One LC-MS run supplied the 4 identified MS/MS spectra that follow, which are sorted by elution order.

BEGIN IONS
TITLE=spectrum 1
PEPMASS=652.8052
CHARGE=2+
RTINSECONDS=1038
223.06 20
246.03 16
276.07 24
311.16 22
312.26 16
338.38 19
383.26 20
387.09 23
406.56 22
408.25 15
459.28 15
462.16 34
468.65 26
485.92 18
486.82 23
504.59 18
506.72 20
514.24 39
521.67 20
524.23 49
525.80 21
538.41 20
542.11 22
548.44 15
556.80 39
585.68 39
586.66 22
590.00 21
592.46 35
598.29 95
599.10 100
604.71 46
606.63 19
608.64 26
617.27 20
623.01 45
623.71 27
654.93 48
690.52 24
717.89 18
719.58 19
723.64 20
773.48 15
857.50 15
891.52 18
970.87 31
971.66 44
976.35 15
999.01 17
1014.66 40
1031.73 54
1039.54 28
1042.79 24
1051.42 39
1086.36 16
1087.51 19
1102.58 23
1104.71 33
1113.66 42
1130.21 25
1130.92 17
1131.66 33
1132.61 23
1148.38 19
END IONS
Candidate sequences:
  RPC[+57.0215]QC[+57.0215]NTAAAR, 98%
Elemental formula: C49H85N21O17S2
Bonds covered: 5 of 10
From protein: Scavenger receptor class F member 1 (SCARF1, Q14162)
Observed mass: 1303.596 Da
Annotation:
246.03,y2
514.24,a4
524.23,b4-H2O
542.11,b4
891.52,y8
1051.42,y9
1148.38,y10

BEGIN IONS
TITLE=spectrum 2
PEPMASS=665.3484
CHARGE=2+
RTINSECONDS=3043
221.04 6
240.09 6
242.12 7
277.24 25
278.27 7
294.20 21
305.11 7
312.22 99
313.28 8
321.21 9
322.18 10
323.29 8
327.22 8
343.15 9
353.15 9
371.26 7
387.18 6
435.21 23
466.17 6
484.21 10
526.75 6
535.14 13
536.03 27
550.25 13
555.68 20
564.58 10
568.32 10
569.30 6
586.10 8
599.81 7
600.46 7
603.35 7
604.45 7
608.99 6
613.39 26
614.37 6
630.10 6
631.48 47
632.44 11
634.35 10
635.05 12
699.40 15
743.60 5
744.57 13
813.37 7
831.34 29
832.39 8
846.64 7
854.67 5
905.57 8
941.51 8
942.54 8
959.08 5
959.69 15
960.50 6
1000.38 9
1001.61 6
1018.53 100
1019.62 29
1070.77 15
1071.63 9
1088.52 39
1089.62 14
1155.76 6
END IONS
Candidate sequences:
  LKEQSIFGDHR, 99%
Elemental formula: C58H92N18O18
Bonds covered: 9 of 10
From protein: Drebrin (DBN1, Q16643)
Observed mass: 1328.682 Da
Annotation:
242.12,b2
294.20,y2-H2O
312.22,y2
343.15,a3
353.15,b3-H2O
371.26,b3
466.17,y4-H2O
484.21,y4
568.32,b5-H2O
608.99,y10 2+
613.39,y5-H2O
631.48,y5
632.44,y5 13C
699.40,b6
744.57,y6
813.37,y7-H2O
831.34,y7
832.39,y7 13C
846.64,b7
941.51,y8-H2O
959.69,y8
960.50,y8 13C
1018.53,b9
1019.62,b9 13C
1088.52,y9
1089.62,y9 13C
1155.76,b10

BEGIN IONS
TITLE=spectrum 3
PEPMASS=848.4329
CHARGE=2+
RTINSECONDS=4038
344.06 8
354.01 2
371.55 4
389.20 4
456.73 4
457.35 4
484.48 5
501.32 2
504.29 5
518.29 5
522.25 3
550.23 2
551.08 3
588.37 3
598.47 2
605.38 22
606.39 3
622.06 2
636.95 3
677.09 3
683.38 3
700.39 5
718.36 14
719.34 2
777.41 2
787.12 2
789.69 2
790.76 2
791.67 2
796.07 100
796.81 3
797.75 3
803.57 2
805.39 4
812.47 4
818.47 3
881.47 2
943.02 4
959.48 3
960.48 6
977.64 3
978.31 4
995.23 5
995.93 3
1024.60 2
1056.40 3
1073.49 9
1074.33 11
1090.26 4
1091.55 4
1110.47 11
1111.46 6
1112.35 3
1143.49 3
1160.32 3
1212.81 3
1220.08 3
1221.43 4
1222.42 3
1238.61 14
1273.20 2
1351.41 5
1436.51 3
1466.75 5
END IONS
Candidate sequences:
  FLQDTIEEM[+15.9949]ALKNK, 90%
Elemental formula: C74H122N18O25S
Bonds covered: 3 of 13
From protein: Mitochondrial proton/calcium exchanger protein (LETM1, O95202)
Observed mass: 1694.851 Da
Annotation:
504.29,b4
605.38,b5
606.39,b5 13C
700.39,b6-H2O
718.36,b6
719.34,b6 13C
959.48,b8-NH3
960.48,y8-H2O
1073.49,y9-H2O
1091.55,y9

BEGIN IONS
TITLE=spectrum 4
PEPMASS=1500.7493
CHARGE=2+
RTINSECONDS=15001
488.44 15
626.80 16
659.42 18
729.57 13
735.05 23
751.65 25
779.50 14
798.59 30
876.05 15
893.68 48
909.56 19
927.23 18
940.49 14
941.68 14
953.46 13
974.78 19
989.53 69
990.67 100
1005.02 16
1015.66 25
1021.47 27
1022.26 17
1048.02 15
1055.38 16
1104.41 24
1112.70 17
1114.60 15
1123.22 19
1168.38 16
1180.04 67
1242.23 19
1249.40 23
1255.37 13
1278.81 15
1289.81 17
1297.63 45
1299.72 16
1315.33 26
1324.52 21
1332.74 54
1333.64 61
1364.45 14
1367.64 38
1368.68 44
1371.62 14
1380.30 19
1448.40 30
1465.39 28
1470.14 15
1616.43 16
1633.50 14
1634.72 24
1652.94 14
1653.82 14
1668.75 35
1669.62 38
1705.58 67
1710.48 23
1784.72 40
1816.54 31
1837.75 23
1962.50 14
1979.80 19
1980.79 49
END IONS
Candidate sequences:
  LEEASLLHQFQADADDIDAWMLDILK, 90%
Elemental formula: C134H206N32O44S
Bonds covered: 8 of 25
From protein: Spectrin beta chain, non-erythrocytic 1 (SPTBN1, Q01082)
Observed mass: 2999.484 Da
Annotation:
989.53,y8
990.67,y17 2+
1021.47,b9
1104.41,y9
1123.22,y19 2+
1180.04,y20 2+
1315.33,y23 2+
1332.74,y11
1367.64,b12
1668.75,b15
1669.62,b15 13C
1979.80,y17

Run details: Taxon: Homo sapiens. The sample: strain: HK-2 (kidney); material: cell membrane protein extract; treatment: pre-clearing control (naked protein G beads); extract: protein G bead eluate (5% SDS). Enzymatic digestion was performed using trypsin. Instrument: LTQ; fragmentation: CID. Fragment m/z values are accurate only to about 0.5.